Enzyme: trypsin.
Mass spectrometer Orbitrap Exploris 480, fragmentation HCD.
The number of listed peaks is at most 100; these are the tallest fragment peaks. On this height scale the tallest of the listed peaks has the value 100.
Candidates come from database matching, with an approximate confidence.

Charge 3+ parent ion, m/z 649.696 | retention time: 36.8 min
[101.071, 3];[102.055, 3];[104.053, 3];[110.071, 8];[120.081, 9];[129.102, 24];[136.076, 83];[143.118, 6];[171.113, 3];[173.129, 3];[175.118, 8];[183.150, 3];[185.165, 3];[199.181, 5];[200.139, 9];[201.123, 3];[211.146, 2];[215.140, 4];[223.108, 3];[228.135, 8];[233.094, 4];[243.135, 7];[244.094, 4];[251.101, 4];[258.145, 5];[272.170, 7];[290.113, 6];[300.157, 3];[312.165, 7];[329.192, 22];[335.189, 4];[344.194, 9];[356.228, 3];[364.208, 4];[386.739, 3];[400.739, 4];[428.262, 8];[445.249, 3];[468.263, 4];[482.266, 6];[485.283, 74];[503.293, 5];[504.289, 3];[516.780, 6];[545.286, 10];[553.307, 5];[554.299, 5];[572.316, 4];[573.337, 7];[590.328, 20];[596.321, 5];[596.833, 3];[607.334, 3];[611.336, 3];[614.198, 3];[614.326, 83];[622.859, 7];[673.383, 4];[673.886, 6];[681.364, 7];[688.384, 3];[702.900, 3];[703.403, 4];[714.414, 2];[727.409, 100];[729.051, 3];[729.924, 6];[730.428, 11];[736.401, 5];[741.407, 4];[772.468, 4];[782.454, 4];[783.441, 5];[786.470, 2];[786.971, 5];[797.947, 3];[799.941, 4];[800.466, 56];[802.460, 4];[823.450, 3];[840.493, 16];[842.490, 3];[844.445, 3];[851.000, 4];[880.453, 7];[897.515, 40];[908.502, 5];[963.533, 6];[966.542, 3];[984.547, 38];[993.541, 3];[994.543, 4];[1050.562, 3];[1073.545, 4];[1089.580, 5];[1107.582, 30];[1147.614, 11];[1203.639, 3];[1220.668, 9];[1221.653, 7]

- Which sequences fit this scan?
  NLKFSPLYSGIIEGVGPR (prob. 0.99)

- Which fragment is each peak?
  m/z 102.055: imm(E)
m/z 120.081: imm(F)
m/z 136.076: imm(Y)
m/z 143.118: internal-GI-CO
m/z 171.113: internal-GI
m/z 175.118: y1
m/z 183.150: internal-PL-CO
m/z 200.139: a2
m/z 211.146: internal-PL
m/z 215.140: internal-IE-CO
m/z 223.108: internal-YS-CO
m/z 228.135: b2
m/z 233.094: internal-YS-H2O
m/z 243.135: internal-IE
m/z 251.101: internal-YS
m/z 258.145: internal-SGI
m/z 272.170: y2
m/z 300.157: internal-IEG
m/z 312.165: y3-NH3
m/z 329.192: y3
m/z 335.189: b6-H2O++
m/z 344.194: b6++
m/z 356.228: b3
m/z 364.208: y7++
m/z 400.739: b7++
m/z 428.262: y4
m/z 482.266: b8++
m/z 485.283: y5
m/z 503.293: b4
m/z 516.780: b9-H2O++
m/z 545.286: b10-H2O++
m/z 554.299: b10++
m/z 572.316: b5-H2O
m/z 590.328: b5
m/z 596.321: y6-H2O
m/z 614.326: y6
m/z 727.409: y7
m/z 772.468: a7
m/z 782.454: b7-H2O
m/z 783.441: b7-NH3
m/z 800.466: b7
m/z 840.493: y8
m/z 897.515: y9
m/z 908.502: y17-NH3++
m/z 963.533: b8
m/z 966.542: y10-H2O
m/z 984.547: y10
m/z 1050.562: b9
m/z 1089.580: b10-H2O
m/z 1107.582: b10
m/z 1147.614: y11
m/z 1203.639: b11-NH3
m/z 1220.668: b11

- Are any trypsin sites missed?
  missed=1; after K3.

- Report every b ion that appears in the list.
  b2, b3, b4, b5, b6, b7, b8, b9, b10 and b11.